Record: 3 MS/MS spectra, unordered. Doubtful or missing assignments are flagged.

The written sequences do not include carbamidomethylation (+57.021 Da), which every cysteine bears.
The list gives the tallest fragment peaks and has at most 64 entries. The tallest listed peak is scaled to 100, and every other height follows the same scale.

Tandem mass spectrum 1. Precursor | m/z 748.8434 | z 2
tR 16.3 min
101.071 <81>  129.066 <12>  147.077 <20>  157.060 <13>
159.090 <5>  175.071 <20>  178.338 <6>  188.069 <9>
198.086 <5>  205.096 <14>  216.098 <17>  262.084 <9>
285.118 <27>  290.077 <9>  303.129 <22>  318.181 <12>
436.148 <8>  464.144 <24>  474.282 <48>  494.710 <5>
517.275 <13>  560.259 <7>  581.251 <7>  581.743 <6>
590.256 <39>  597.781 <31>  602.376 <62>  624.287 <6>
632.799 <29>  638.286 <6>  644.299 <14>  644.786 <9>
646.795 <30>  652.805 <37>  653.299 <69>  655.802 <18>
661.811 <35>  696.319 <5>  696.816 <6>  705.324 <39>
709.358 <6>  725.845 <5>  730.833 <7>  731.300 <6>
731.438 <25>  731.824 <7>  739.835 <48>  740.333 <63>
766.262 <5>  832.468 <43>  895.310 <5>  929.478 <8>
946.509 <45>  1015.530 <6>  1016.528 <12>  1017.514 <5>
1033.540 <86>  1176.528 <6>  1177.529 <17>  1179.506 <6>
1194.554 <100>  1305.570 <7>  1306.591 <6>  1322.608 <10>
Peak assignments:
mz,ion
205.096,y1 +W
318.181,y2 +L
474.282,y3 +R
602.376,y4 +K
832.468,y6 +TE
1194.554,y9 +CSN(deam)
597.781,y9++
1322.608,y10 +Q
661.811,y10++
705.324,y11++ +S
175.071,b2 +SS
303.129,b3 +Q
766.262,b7
895.310,b8 +E
1179.506,b10 +KR
590.256,b10++
646.795,b11++ +L
929.478,y7-H2O
1177.529,y9-NH3
652.805,y10-H2O++
653.299,y10-NH3++
696.319,y11-H2O++
696.816,y11-NH3++
157.060,b2-H2O
285.118,b3-H2O
581.251,b10-H2O++
581.743,b10-NH3++
638.286,b11-NH3++
147.077,a2
739.835,prec-H2O++
740.333,prec-NH3++
198.086,internal SQ-H2O
216.098,internal SQ
464.144,internal CSN(deam)T
101.071,Imm-Q
159.090,Imm-W
First choice: SSQCSN(deam)TEKRLW
Reliability: 50%
Alternative assignments: none close

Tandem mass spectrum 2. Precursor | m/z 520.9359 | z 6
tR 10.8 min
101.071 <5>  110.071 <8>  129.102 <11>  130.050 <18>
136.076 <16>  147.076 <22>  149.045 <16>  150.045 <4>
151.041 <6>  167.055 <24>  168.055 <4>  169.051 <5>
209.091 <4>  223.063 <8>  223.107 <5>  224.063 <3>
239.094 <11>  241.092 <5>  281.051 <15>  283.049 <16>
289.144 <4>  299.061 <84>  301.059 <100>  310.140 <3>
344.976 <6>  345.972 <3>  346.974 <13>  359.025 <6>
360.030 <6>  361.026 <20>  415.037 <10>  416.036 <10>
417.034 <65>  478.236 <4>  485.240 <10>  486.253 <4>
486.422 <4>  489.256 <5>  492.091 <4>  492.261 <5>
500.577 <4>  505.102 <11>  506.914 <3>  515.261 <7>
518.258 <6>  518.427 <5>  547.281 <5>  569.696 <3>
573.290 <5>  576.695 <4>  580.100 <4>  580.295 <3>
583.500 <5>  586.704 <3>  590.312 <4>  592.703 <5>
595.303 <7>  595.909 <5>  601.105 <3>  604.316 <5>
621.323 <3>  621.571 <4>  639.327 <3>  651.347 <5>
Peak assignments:
mz,ion
147.076,y1 +Q
310.140,y2 +Y
651.347,y11++
485.240,b4
547.281,b9++
130.050,y1-NH3
621.323,y5-NH3
595.303,b10-NH3++
101.071,Imm-Q
110.071,Imm-H
136.076,Imm-Y
First choice: NKNQHQTKNLNQDQQHGRKANKISYQ
Reliability: 60%
Alternative assignments: none close

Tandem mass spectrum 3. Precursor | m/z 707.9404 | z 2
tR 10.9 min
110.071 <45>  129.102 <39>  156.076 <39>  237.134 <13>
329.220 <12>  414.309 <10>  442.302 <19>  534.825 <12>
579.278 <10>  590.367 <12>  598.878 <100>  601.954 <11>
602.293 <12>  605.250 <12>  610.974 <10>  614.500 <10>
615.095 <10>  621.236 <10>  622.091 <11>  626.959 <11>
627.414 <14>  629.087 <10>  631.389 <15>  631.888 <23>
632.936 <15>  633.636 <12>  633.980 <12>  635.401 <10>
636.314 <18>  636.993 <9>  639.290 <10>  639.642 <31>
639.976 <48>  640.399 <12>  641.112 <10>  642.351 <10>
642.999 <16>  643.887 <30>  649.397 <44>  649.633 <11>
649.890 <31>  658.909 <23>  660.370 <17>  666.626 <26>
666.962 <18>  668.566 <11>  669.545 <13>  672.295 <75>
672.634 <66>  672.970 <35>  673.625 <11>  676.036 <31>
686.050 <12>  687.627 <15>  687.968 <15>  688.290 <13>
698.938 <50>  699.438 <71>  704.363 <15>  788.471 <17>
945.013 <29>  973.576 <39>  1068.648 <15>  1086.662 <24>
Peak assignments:
mz,ion
660.370,y6
788.471,y7 +K
973.576,y9 +GK
1086.662,y10 +I
643.887,y12++ +SL
329.220,b3 +KSL
442.302,b4 +I
627.414,b6 +GK
1068.648,b10
534.825,b10++
598.878,b11++ +K
649.397,b12++ +T
642.351,y6-H2O
590.367,b11-NH3++
640.399,b12-H2O++
414.309,a4
698.938,prec-H2O++
699.438,prec-NH3++
First choice: KSLIGKKGQQKTV
Reliability: 99%
Alternative assignments: none close
Calculated mass: 1413.8667 Da; Backbone bonds with an ion: 8 of 12; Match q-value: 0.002

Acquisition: The biological source of the sample is Homo sapiens. The study assesses protamine isoforms and post-translational modifications in human sperm to find how they differ in infertile men with reduced sperm motility or low sperm count. Sperm from fertile normozoospermic men, infertile asthenozoospermic men and infertile oligoasthenoteratozoospermic men were analysed by top-down and bottom-up LC-MS. These bottom-up runs digest gel-isolated protamine bands with trypsin, chymotrypsin or elastase. Sample conditions: material: sperm; extract: acid-extracted protamines, gel bands of protamine 1 and 2. Protein digestion was performed with chymotrypsin. Acquisition was done on Orbitrap Fusion Lumos.